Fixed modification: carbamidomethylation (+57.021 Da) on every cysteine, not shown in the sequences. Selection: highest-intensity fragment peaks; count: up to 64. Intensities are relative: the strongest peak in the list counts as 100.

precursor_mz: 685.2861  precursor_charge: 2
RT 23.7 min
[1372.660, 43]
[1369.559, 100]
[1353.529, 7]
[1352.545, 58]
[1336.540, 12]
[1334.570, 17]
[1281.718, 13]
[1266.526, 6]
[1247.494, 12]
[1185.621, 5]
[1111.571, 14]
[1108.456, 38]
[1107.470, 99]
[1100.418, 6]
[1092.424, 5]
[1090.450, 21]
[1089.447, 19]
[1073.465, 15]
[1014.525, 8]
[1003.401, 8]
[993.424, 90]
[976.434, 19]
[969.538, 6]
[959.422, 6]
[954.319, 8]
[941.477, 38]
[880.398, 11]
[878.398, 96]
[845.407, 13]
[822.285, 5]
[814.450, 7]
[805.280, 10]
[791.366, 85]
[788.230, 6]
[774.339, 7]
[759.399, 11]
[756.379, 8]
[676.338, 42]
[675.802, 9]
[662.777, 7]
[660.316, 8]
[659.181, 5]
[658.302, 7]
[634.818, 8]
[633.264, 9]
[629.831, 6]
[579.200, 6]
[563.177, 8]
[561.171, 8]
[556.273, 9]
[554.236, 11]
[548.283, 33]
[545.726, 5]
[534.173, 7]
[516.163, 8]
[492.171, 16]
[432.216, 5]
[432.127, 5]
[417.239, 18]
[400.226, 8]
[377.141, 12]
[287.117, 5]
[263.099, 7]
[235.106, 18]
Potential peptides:
1) DFNDSDQMLER - 99%
Mods: none; Error: -2.9 ppm; Bonds covered: 7 of 10; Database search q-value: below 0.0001; From protein: SH3 domain signaling protein (PDIGIT_LOCUS10426, A0A9W4UJW2); Residues: 30-40; Protein's organism: Periconia digitata; Precursor neutral mass: 1368.558 Da
Fragment ions:
1369.559	parent
1107.470	y9
878.398	y7
993.424	y8
791.366	y6
676.338	y5
548.283	y4
1090.450	y9-NH3
1089.447	y9-H2O
417.239	y3
235.106	a2
492.171	b4
377.141	b3
554.236	y9++
774.339	y6-NH3
263.099	b2
579.200	b5
545.726	y9-NH3++
822.285	b7

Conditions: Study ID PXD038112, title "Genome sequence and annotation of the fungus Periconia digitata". The sample was taken from Periconia digitata. The sample: strain: Y3 (CNCM I-4278); material: mycelium. Digestion: trypsin. MS/MS acquired on timsTOF Pro.